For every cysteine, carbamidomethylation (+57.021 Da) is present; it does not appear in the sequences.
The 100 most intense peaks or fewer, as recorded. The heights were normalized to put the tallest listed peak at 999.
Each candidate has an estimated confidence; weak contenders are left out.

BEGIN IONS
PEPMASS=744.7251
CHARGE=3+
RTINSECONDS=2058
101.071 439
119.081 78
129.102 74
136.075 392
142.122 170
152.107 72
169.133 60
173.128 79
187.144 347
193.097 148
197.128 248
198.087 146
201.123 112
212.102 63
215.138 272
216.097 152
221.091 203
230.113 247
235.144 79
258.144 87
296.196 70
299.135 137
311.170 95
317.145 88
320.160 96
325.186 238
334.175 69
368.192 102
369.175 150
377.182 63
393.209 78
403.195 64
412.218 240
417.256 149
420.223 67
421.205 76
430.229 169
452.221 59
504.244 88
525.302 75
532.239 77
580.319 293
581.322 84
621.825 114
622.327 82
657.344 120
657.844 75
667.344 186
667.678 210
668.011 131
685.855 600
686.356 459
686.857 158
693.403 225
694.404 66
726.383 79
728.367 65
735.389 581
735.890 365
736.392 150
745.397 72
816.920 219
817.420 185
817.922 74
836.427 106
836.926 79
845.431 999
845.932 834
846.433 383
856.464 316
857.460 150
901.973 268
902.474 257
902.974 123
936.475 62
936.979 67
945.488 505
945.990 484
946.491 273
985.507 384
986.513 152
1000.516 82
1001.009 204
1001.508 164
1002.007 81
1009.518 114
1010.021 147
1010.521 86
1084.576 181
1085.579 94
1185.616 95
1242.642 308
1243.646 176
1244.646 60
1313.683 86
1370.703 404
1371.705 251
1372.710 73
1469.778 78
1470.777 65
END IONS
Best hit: LTQSLGYVGAGTVEYLYNRK - 0.99
Chemical formula: C101H158N26O31 | Mass error: -2.3 ppm | Cleavages seen: 16 of 19 | Order not shown by the fragments: L1-T2, N18-K20
Fragment matches:
ion	m/z
y15 2+	845.431
y15 2+ M+1	845.932
y12 2+	685.855
y13 2+	735.389
y17 2+	945.488
y17 2+ M+1	945.990
y12 2+ M+1	686.356
Q immonium	101.071
y12	1370.703
Y immonium	136.075
y7	985.507
y15 2+ M+2	846.433
y13 2+ M+1	735.890
a2	187.144
y6	856.464
y10	1242.642
y4	580.319
y17 2+ M+2	946.491
b2	215.138
y16 2+	901.973
y16 2+ M+1	902.474
y12 M+1	1371.705
b2-H2O	197.128
internal TQ	230.113
b4-H2O	412.218
b3-H2O	325.186
y5	693.403
y14 2+	816.920
y18-NH3 2+	1001.009
internal GY	221.091
y14 2+ M+1	817.420
y8	1084.576
y10 M+1	1243.646
b4	430.229
y18-NH3 2+ M+1	1001.508
y12 2+ M+2	686.857
y7 M+1	986.513
internal QS	216.097
y13 2+ M+2	736.392
y3	417.256
internal GY-CO	193.097
y18 2+ M+1	1010.021
internal QS-H2O	198.087
internal TQS-H2O	299.135
y16 2+ M+2	902.974
y11 2+	657.344
y10 2+	621.825
y18 2+	1009.518
internal SL	201.123
y15-H2O 2+	836.427
internal GYV	320.160
y9	1185.616
y8 M+1	1085.579
internal TQS	317.145
internal SLG	258.144
y11	1313.683
y18 2+ M+2	1010.521
y4 M+1	581.322
y18-H2O 2+	1000.516
y10 2+ M+1	622.327
y18-NH3 2+ M+2	1002.007
y15-H2O 2+ M+1	836.926
internal SL-CO	173.128
y13-H2O 2+	726.383
y13	1469.778
internal SLGY	421.205
y11 2+ M+1	657.844
b5-H2O	525.302
y1-H2O	129.102
y14 2+ M+2	817.922
y12 M+2	1372.710
internal LGY	334.175
y17-H2O 2+ M+1	936.979
y6-NH3 2+	420.223
y5 M+1	694.404
y13 M+1	1470.777
internal TQ-H2O	212.102
internal GYVG	377.182
y17-H2O 2+	936.475
y10 M+2	1244.646

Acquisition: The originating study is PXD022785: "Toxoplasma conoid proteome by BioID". Sample organism: Toxoplasma gondii RH. Sample conditions: strain: RH Δku80 TATi; material: tachyzoites; treatment: biotin; dose: 150 µM; time: 24 h; medium: ED1 medium in human foreskin fibroblasts; extract: streptavidin pulldown. Digested with trypsin. Instrument: Q Exactive.